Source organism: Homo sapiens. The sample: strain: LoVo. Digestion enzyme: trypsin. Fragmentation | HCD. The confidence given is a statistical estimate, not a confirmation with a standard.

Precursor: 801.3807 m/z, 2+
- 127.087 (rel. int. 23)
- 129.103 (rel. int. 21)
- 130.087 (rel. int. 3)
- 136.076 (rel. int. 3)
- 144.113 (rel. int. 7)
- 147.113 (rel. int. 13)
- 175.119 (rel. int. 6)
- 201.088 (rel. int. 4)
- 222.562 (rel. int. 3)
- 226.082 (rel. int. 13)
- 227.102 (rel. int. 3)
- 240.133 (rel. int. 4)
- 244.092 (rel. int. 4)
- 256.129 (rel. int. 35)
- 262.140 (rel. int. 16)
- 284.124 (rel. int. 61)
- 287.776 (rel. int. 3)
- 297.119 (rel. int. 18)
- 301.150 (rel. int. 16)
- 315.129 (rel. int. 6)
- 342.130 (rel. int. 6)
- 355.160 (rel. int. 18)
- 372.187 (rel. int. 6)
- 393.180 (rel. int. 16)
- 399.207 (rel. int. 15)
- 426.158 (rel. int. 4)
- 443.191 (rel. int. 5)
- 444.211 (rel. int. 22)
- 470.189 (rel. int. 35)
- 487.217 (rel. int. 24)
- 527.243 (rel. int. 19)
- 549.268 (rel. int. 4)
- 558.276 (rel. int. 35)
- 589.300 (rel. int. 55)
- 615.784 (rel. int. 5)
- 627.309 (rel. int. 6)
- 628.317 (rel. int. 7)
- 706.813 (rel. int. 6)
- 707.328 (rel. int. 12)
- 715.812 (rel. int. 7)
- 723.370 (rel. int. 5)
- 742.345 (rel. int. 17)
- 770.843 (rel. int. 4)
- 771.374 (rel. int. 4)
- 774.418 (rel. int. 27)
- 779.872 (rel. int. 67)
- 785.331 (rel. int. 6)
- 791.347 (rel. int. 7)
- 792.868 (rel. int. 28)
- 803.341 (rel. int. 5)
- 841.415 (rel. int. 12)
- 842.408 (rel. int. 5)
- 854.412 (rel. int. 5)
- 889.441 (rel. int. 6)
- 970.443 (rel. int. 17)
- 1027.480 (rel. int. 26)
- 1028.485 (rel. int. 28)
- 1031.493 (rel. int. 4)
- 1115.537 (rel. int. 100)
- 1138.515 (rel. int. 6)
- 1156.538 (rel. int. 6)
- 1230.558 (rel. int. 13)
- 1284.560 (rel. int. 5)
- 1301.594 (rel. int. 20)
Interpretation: [Carbamyl]-KEADPEDGKPVMDK
Confidence: 98%
Also possible: none found
Elemental formula: C66H108N18O26S
Monoisotopic mass: 1600.7403 Da
Precursor mass error: +4.1 ppm
Matched intensity: 58%
Source protein: Calpastatin (CAST, P20810)
Position in protein: 444-457
Taxon: Homo sapiens
Fragment ions:
129.103,y1-H2O
130.087,y1-NH3
144.113,a1
147.113,y1
201.088,int EA
227.102,int PE
262.140,y2
284.124,b2-NH3
301.150,b2
342.130,int DPE
355.160,b3-NH3
372.187,b3
393.180,y3
470.189,b4-NH3
487.217,b4
527.243,int PEDGK
549.268,y10-H2O++
558.276,y10++
589.300,y5
615.784,y11++
706.813,y13-H2O++
774.418,y7
792.868,precursor-NH3++
889.441,y8
1115.537,y10
1230.558,y11
1284.560,y12-NH3
1301.594,y12